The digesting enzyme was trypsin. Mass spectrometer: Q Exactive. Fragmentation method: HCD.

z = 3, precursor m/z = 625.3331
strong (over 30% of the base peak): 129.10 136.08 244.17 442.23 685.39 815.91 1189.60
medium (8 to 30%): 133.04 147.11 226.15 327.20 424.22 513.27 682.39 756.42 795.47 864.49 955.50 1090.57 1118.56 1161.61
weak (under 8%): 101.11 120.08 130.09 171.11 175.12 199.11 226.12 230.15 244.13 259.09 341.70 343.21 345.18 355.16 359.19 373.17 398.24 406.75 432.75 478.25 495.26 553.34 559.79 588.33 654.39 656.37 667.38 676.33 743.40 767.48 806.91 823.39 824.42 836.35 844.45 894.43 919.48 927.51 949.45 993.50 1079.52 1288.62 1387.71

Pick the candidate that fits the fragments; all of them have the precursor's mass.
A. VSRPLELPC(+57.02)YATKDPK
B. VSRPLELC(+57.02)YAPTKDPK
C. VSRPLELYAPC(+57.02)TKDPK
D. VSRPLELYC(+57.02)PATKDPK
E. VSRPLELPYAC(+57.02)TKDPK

B, namely VSRPLELC(+57.02)YAPTKDPK.

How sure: very strong, 99%
Peak labels: 101.11 = imm K; 129.10 = y1-H2O; 130.09 = y1-NH3; 133.04 = imm C(cam); 136.08 = imm Y; 147.11 = y1; 171.11 = int PT-CO; 199.11 = int PT; 226.15 = y2-H2O; 230.15 = int TK; 244.13 = int KD; 244.17 = y2; 327.20 = int PTK; 341.70 = b6(2+); 343.21 = b3; 345.18 = int TKD; 359.19 = y3; 398.24 = b7(2+); 442.23 = int PTKD; 478.25 = b8(2+); 553.34 = b5; 559.79 = b9(2+); 588.33 = y5; 654.39 = a6; 667.38 = y6-H2O; 682.39 = b6; 685.39 = y6; 756.42 = y7; 767.48 = a7; 795.47 = b7; 806.91 = b14-H2O(2+); 815.91 = b14(2+); 844.45 = y14(2+); 919.48 = y8; 927.51 = a8; 955.50 = b8; 1079.52 = y9; 1090.57 = a9; 1118.56 = b9; 1161.61 = a10; 1189.60 = b10; 1387.71 = b12